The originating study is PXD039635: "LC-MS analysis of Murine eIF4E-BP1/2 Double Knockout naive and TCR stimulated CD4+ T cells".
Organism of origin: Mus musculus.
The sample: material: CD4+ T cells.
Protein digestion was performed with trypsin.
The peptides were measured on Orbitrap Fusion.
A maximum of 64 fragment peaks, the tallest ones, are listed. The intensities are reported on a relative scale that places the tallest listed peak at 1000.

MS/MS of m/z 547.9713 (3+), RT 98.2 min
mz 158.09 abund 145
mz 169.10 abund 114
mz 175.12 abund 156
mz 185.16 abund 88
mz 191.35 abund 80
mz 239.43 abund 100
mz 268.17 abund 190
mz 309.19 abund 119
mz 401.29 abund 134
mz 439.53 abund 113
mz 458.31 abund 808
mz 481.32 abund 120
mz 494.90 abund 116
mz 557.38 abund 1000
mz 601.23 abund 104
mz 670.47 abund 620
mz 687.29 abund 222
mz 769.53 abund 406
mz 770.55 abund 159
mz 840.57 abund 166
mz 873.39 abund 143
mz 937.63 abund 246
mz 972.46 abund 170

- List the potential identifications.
  NAGTC[+58.0055]LSPAVIVGLLR
ID confidence: 99%

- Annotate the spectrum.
  158.09 (a2), 169.10 (int. PA), 175.12 (y1), 268.17 (int. PAV), 401.29 (y3), 458.31 (y4), 557.38 (y5), 601.23 (b6-NH3), 670.47 (y6), 687.29 (b7-H2O), 769.53 (y7), 840.57 (y8), 873.39 (b9), 937.63 (y9), 972.46 (b10)

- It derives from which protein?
  D-3-phosphoglycerate dehydrogenase (Phgdh, Q61753), residues 365 to 380.

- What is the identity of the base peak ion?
  Peak at m/z 557.38, assigned y5: the last 5 residues (VGLLR), charge 1+.

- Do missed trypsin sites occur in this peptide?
  None present.